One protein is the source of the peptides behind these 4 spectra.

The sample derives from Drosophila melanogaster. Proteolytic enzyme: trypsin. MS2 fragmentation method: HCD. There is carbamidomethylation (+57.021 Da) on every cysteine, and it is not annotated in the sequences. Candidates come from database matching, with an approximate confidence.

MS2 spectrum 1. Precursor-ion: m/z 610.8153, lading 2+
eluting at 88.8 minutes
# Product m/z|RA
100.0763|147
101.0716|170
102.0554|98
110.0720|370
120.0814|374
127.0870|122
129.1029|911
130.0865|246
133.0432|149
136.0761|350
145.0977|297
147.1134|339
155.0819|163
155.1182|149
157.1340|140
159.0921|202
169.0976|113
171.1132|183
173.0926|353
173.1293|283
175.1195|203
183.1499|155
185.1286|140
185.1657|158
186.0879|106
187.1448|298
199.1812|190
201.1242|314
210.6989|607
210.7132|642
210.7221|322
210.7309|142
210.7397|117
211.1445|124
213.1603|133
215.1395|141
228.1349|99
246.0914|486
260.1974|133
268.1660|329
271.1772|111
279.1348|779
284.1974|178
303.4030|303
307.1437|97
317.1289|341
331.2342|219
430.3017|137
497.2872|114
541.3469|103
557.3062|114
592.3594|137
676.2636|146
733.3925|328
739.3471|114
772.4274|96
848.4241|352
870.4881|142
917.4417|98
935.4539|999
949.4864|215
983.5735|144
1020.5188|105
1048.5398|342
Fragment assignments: 129.1029 -> y1-H2O, 130.0865 -> y1-NH3, 145.0977 -> a2, 147.1134 -> y1, 155.0819 -> b2-H2O, 173.0926 -> b2, 260.1974 -> y2, 268.1660 -> b3-H2O, 284.1974 -> int. VAI, 331.2342 -> y3, 430.3017 -> y4, 733.3925 -> y7, 848.4241 -> y8, 917.4417 -> y9-H2O, 935.4539 -> y9, 1048.5398 -> y10
Potential peptides:
#1 ATLSDGMDVAIK, 0.99

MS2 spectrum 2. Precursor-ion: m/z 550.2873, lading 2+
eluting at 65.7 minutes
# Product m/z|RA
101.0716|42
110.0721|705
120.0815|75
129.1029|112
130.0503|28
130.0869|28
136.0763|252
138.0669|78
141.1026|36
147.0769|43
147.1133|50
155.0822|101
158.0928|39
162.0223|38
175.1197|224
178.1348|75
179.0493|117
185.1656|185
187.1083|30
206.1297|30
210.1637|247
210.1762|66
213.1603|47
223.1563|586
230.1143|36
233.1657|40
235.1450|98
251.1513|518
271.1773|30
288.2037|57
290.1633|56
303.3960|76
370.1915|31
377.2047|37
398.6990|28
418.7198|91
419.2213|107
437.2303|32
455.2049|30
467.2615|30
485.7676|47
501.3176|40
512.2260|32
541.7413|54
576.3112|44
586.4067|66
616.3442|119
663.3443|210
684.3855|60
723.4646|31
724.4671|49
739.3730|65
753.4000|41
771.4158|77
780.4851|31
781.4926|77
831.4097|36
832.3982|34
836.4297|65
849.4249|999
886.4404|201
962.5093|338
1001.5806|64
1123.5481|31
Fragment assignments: 110.0721 -> imm H, 158.0928 -> y1-NH3, 175.1197 -> y1, 223.1563 -> a2, 251.1513 -> b2, 271.1773 -> y2-NH3, 288.2037 -> y2, 419.2213 -> b3-H2O, 437.2303 -> b3, 576.3112 -> y5, 663.3443 -> y6, 831.4097 -> y7-H2O, 832.3982 -> y7-NH3, 849.4249 -> y7, 962.5093 -> y8
Potential peptides:
#1 HLWSNSSIR, 0.99

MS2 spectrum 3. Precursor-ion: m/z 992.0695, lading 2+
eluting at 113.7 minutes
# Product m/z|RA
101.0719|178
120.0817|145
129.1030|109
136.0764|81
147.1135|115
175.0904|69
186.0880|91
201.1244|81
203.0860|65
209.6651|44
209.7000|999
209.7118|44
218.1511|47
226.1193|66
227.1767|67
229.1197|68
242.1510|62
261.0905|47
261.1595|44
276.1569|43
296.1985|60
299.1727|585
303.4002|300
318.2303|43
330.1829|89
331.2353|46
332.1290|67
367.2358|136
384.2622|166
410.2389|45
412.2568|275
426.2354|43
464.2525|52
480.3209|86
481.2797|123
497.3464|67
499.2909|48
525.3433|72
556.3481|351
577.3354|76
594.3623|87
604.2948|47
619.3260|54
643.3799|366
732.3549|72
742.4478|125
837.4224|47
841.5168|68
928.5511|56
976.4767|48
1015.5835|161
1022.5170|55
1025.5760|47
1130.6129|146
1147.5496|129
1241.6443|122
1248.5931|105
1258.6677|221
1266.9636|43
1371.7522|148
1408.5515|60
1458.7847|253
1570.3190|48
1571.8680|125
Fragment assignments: 101.0719 -> imm Q, 129.1030 -> y1-H2O, 147.1135 -> y1, 186.0880 -> int. GQ, 201.1244 -> y2-NH3, 218.1511 -> y2, 226.1193 -> int. PQ, 227.1767 -> int. IL, 242.1510 -> int. QI, 299.1727 -> b3, 331.2353 -> y3, 384.2622 -> a4, 410.2389 -> int. PQLA, 412.2568 -> b4, 426.2354 -> int. SPQL, 497.3464 -> a5, 499.2909 -> y10-H2O(2+), 525.3433 -> b5, 556.3481 -> y5, 594.3623 -> b6-H2O, 643.3799 -> y6, 742.4478 -> y7, 841.5168 -> y8, 928.5511 -> y9, 1015.5835 -> y10, 1130.6129 -> y11, 1241.6443 -> y12-NH3, 1258.6677 -> y12, 1371.7522 -> y13, 1458.7847 -> y14, 1571.8680 -> y15
Potential peptides:
#1 IGQILSIQDSSVVSPQLAK, 0.99

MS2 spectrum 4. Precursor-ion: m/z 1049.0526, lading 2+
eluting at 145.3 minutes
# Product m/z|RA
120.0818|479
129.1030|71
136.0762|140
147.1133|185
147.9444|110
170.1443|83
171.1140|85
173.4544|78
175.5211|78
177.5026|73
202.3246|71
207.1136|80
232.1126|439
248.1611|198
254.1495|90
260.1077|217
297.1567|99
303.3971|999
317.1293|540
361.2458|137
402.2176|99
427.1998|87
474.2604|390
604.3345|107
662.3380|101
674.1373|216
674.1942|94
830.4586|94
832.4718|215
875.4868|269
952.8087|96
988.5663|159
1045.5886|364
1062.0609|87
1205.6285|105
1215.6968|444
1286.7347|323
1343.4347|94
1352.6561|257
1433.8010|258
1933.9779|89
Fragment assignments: 120.0818 -> imm F, 129.1030 -> y1-H2O, 147.1133 -> y1, 248.1611 -> y2, 361.2458 -> y3, 604.3345 -> y5, 875.4868 -> y8, 988.5663 -> y9, 1045.5886 -> y10, 1215.6968 -> y12, 1286.7347 -> y13, 1433.8010 -> y14, 1933.9779 -> b20-NH3
Potential peptides:
#1 MASFGGLFAGLGLGTLNELTK, 0.90

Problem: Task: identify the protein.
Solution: Coenzyme Q8 (Coq8, Q9VYI6).

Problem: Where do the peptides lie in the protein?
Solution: HLWSNSSIR (32-40), MASFGGLFAGLGLGTLNELTK (237-257), IGQILSIQDSSVVSPQLAK (295-313), ATLSDGMDVAIK (365-376).

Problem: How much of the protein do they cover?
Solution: Of 661 residues, they cover 61 (9%).